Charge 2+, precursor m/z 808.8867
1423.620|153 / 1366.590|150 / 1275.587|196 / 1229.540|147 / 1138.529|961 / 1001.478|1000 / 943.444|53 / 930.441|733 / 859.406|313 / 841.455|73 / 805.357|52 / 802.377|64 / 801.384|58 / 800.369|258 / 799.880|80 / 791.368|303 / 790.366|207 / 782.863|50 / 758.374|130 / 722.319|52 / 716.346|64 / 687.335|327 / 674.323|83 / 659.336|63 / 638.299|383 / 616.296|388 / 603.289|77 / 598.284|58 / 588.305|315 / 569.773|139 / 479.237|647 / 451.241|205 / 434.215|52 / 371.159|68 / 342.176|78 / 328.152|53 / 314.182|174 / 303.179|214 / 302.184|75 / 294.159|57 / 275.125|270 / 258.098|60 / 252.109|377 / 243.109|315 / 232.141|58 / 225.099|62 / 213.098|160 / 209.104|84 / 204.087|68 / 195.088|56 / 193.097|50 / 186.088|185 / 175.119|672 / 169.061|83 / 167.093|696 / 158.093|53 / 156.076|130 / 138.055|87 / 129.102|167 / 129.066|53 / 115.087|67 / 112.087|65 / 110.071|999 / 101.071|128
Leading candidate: GQGVHHAAGQAGNEAGR, probability 0.99
Modified residues: none; Formula: C64H101N27O23; Monoisotopic mass: 1615.7564 Da; Mass error: +1.5 ppm; Cleavages seen: 13 of 16; Protein: Suprabasin (SBSN, Q6UWP8); Organism: Homo sapiens; Observed mass: 1615.759 Da; Cleavage: one end was not made by the enzyme; Stretches of unproven order: G1-Q2, G12-E14
Peak assignments: immonium Q = 101.071; immonium H = 110.071; immonium R-NH3 = 112.087; internal AG = 129.066; a2 = 158.093; b2-NH3 = 169.061; y1 = 175.119; b2 = 186.088; internal HA = 209.104; b3-H2O = 225.099; y2 = 232.141; b3 = 243.109; internal HH = 275.125; y3 = 303.179; a4 = 314.182; b4 = 342.176; a5 = 451.241; b5 = 479.237; y12^2 = 569.773; a6 = 588.305; b6-H2O = 598.284; y6 = 603.289; b6 = 616.296; y13^2 = 638.299; a7 = 659.336; y7 = 674.323; b7 = 687.335; y15^2 = 716.346; b8 = 758.374; parent-H2O^2 = 799.880; parent-NH3^2 = 800.369; y8 = 802.377; y9 = 859.406; y10 = 930.441; b10 = 943.444; y11 = 1001.478; y12 = 1138.529; y13 = 1275.587

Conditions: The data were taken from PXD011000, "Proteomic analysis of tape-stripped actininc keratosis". This one is from Homo sapiens. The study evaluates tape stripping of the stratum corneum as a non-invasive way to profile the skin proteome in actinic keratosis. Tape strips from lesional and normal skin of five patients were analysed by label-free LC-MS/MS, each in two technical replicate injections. Tape-stripped stratum corneum; RapiGest extraction with sonication and heating, TCEP reduction, iodoacetamide alkylation, trypsin digestion, Oasis HLB desalting; label-free LC-MS/MS on Q Exactive. Enzyme: trypsin. Mass spectrometer: Q Exactive. Fragmentation method: HCD.